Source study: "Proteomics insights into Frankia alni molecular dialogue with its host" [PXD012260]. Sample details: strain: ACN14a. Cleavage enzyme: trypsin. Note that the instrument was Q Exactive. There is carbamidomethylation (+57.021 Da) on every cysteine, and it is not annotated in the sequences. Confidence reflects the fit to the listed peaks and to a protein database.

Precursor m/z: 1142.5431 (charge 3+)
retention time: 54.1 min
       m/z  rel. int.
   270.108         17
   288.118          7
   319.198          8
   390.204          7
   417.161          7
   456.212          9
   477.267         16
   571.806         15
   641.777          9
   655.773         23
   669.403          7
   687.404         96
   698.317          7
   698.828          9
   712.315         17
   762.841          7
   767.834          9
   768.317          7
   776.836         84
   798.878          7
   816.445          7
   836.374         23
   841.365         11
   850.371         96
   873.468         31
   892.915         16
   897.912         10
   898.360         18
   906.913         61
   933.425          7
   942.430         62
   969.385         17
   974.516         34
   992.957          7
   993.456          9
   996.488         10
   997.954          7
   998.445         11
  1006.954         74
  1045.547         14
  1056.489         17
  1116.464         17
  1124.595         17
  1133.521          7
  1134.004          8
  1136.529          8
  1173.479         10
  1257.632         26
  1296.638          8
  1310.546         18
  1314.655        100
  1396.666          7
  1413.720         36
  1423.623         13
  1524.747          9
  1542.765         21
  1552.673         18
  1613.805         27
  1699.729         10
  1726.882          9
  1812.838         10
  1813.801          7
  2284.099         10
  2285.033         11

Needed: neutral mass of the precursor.
It comes to 3424.607 Da, via (m/z − 1.00728) × 3.

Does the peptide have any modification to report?
No modifications to list.

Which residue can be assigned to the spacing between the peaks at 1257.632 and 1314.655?
The step is 57.023; glycine (G) has residue mass 57.021 and matches it.

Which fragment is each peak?
319.198 y3 +TAK, 477.267 y5 +GT, 687.404 y7 +PL, 816.445 y8 +E, 873.468 y9 +G, 974.516 y10 +T, 1045.547 y11 +A, 571.806 y12²⁺ +P, 1257.632 y13 +D, 1314.655 y14 +G, 1413.720 y15 +V, 1542.765 y16 +E, 1613.805 y17 +A, 1726.882 y18 +L, 288.118 b3 +DTA, 417.161 b4 +E, 898.360 b9, 969.385 b10 +A, 1116.464 b11 +F, 1173.479 b12 +G, 1310.546 b13 +H, 655.773 b13²⁺, 1423.623 b14 +L, 712.315 b14²⁺, 1552.673 b15 +E, 776.836 b15²⁺, 1699.729 b16 +F, 850.371 b16²⁺, 906.913 b17²⁺ +L, 942.430 b18²⁺ +A, 1006.954 b19²⁺ +E, 1056.489 b20²⁺ +V, 1124.595 y12-H2O, 1296.638 y14-H2O, 1524.747 y16-H2O, 270.108 b3-H2O, 767.834 b15-H2O²⁺, 841.365 b16-H2O²⁺, 897.912 b17-H2O²⁺, 933.425 b18-H2O²⁺, 997.954 b19-H2O²⁺, 1136.529 precursor-H2O³⁺, 390.204 LEF internal, 456.212 PATGE internal

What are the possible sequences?
1. DTAEGETGHAFGHLEFLAEVGDPATGEPLGTTAK	confident

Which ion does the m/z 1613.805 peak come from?
That peak, m/z 1613.805, is y17: the last 17 residues (AEVGDPATGEPLGTTAK), charge 1+.

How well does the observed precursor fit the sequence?
Referenced to the computed m/z of 1142.5426, the error is +0.5 ppm.